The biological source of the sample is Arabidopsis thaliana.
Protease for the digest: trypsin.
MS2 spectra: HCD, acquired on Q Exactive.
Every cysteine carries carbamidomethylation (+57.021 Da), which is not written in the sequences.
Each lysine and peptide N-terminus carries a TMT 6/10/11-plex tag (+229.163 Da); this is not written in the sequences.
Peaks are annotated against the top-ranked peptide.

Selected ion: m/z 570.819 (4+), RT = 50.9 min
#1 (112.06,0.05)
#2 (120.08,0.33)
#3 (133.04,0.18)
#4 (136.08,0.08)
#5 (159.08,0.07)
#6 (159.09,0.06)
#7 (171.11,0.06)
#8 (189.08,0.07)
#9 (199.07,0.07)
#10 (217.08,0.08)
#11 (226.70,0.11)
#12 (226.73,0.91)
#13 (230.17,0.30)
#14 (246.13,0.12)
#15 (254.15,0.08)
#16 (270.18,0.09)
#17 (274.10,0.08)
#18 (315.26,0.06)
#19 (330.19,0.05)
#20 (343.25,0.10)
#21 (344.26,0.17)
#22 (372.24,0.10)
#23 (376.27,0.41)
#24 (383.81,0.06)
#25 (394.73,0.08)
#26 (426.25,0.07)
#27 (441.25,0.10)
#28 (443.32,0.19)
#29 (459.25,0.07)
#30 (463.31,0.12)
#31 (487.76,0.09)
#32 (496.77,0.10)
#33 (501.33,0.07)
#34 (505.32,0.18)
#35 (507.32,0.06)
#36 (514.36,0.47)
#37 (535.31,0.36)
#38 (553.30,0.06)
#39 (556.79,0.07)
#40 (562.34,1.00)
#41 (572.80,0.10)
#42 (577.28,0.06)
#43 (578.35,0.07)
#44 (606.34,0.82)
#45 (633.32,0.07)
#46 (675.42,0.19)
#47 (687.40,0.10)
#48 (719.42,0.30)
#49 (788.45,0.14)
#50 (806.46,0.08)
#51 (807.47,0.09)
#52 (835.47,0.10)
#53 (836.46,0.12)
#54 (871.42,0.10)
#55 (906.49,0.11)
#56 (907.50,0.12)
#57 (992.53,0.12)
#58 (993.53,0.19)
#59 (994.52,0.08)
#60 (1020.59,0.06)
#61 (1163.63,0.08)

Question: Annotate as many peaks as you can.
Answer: {"133.04": "immonium C(cam)", "136.08": "immonium Y", "171.11": "internal GL", "189.08": "internal SE-CO", "199.07": "internal SE-H2O", "217.08": "internal SE", "230.17": "whole tag", "270.18": "internal LGV", "274.10": "internal SEG", "372.24": "b2", "376.27": "y1", "505.32": "y2", "507.32": "a3", "535.31": "b3", "562.34": "y3", "578.35": "a4", "606.34": "b4", "675.42": "y4", "719.42": "b5", "788.45": "b6-H2O", "806.46": "b6", "906.49": "y6", "907.50": "y6+i", "992.53": "b8"}

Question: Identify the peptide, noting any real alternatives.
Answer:
1) AAYALSEGLGVIACIGEK - high, 99%

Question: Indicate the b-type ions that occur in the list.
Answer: b2, b3, b4, b5, b6 and b8.

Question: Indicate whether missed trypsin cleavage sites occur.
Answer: Missed sites: 0.

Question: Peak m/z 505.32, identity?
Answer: The ion observed at m/z 505.32 is y2. It represents the last 2 residues (EK), charge 1+.